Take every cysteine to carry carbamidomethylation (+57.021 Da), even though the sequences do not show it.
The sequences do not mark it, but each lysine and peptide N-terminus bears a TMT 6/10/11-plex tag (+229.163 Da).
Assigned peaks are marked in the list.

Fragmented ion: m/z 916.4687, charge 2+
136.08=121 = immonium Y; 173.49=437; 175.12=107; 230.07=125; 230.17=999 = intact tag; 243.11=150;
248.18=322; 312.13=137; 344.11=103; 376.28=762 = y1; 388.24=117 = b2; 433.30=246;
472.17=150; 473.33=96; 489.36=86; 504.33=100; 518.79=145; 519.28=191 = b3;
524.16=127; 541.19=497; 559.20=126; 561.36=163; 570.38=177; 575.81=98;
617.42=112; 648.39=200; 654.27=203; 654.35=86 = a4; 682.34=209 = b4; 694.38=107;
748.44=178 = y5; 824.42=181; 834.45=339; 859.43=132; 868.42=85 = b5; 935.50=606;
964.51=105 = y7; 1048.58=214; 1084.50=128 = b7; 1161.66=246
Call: GTMYWTDSGLDK (prob. 0.99)
Modifications: only the fixed ones
Calculated monoisotopic mass: 1830.9228 Da
Mass error: +0.0 ppm
Explained intensity: 34%
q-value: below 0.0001

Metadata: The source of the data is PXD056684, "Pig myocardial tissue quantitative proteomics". Sample: Sus scrofa domesticus. Sample conditions: strain: Large White; material: myocardial tissue. The peptides come from proteins digested with trypsin. Spectra were acquired by HCD fragmentation; the instrument was Orbitrap Fusion.